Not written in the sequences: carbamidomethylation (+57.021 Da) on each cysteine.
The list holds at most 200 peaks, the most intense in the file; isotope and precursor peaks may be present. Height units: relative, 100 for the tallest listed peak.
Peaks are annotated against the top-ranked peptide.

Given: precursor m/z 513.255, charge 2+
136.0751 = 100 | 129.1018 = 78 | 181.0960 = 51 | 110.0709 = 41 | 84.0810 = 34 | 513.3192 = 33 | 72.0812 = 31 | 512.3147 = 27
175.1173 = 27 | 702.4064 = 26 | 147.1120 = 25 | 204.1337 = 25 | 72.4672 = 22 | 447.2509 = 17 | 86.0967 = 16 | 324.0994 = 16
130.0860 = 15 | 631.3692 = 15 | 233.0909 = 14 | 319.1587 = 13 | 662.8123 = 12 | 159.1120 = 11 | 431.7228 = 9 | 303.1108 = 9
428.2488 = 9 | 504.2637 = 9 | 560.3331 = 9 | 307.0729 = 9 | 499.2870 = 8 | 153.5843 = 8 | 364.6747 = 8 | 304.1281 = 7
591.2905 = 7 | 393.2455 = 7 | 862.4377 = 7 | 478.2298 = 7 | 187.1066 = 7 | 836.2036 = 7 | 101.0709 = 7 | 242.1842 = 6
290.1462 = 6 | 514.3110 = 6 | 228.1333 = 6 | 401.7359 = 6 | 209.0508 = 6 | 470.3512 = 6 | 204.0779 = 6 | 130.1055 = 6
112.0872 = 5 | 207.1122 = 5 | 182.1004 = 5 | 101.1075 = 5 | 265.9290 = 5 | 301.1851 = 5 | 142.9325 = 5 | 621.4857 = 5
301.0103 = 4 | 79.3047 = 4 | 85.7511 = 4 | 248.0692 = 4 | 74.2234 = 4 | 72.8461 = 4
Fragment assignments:
y1 147.1120
y2 204.1337
y3 319.1587
y4 447.2509
y5 560.3331
y6 631.3692
y7 702.4064
y8 862.4377
y8^2+ 431.7228
b2 324.0994
y1-H2O 129.1018
y1-NH3 130.0860
y2-NH3 187.1066
int. CAA 303.1108
int. ALKD 428.2488
imm. K-NH3 84.0810
imm. L/I 86.0967
imm. K 101.1075
imm. Y 136.0751
y1-H2O 13C 130.1055
Possible peptides:
* YCAALKDGK, secure
Chemical formula: C44H72N12O14S; Intensity explained: 49%; Bonds covered: 8 of 8; Source protein: Uncharacterized protein (NITMOv2_1254, A0A0K2GAQ2); Residues: 44-52; Measured neutral mass: 1024.495 Da; Order not shown by the fragments: none

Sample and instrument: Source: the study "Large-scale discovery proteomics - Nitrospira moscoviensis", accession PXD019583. Organism of origin: Nitrospira moscoviensis. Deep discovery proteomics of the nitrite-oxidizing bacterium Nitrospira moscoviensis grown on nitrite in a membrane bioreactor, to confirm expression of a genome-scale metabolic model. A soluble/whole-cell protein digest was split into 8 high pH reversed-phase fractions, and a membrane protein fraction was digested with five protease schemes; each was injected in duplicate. Conditions of this sample: run type: fraction series; strain: M-1; genome: NZ_CP011801.1; material: cells; medium: NOB mineral salts medium with nitrite; setting: membrane bioreactor, steady state; extract: soluble protein fraction, high pH reversed-phase fractionated; fraction: high pH fraction 3. The proteins had been digested by trypsin. Instrument used: Q Exactive.